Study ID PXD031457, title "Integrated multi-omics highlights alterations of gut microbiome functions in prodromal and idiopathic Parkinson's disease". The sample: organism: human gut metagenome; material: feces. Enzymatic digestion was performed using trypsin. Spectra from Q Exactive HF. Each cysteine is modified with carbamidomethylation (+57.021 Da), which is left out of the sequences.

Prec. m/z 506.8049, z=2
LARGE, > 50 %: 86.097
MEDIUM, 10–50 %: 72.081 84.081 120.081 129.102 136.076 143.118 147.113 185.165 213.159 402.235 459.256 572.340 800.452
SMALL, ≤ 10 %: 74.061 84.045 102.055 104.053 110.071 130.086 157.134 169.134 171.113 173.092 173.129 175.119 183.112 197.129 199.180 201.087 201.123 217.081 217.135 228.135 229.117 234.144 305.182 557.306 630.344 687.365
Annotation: immonium L/I (86.097), a2 (185.165), immonium V (72.081), b2 (213.159), y1-H2O (129.102), y8 (800.452), y6 (572.340), y5 (459.256), y4 (402.235), y1 (147.113), internal LG-CO (143.118), immonium K-NH3 (84.081), internal LG (171.113), y7 (687.365), internal LD-CO (201.123), y1-NH3 (130.086), y2 (234.144), internal LD (229.117), y3 (305.182)
Likeliest peptide: VILDLGPASK
P(correct): 99%
Modified residues: none
Molecular formula: C46H81N11O14
Monoisotopic mass: 1011.5964 Da
Precursor error: -1.2 ppm
Share of listed intensity explained: 76%
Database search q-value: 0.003
Measured neutral mass: 1011.595 Da
Residues whose order the peaks leave open: V1-I2